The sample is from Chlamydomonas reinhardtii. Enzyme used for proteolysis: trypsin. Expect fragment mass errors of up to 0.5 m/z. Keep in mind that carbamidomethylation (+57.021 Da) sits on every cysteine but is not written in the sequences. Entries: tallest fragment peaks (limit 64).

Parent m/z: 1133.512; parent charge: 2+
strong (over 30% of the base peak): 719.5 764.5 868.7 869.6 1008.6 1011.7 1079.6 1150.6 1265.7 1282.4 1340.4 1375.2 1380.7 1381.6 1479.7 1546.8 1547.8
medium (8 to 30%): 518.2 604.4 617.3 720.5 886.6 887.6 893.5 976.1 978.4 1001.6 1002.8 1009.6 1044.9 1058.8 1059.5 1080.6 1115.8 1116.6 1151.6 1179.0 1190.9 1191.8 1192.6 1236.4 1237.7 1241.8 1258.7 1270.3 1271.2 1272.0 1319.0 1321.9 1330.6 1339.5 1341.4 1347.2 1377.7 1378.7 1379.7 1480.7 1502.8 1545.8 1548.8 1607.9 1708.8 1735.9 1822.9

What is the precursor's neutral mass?
Mass (neutral) 2265.009 Da, computed as (m/z − 1.00728) × 2.

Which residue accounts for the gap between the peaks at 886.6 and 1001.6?
Between the peaks lies a gap of 115.0, matching aspartate (D), for which the residue mass is 115.0.

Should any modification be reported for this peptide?
No, none to report.

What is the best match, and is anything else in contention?
MIAQNTQVDDAADEFVDEVR - 99%

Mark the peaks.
[(518.2, "y4"), (617.3, "y5"), (764.5, "y6"), (893.5, "y7"), (1008.6, "y8"), (1079.6, "y9"), (1150.6, "y10"), (1265.7, "y11"), (1380.7, "y12"), (1479.7, "y13"), (1607.9, "y14"), (1708.8, "y15"), (1822.9, "y16"), (976.1, "y17^2"), (1011.7, "y18^2"), (886.6, "b8"), (1001.6, "b9"), (1116.6, "b10"), (1258.7, "b12"), (1502.8, "b14"), (887.6, "b8 13C"), (1009.6, "y8 13C"), (1080.6, "y9 13C"), (1151.6, "y10 13C"), (1381.6, "y12 13C"), (1480.7, "y13 13C")]

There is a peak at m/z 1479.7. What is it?
m/z 1479.7 represents y13, namely the last 13 residues (VDDAADEFVDEVR), charge 1+.

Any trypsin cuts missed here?
Count: 0.

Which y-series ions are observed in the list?
y4, y5, y6, y7, y8, y9, y10, y11, y12, y13, y14, y15, y16, y17 and y18.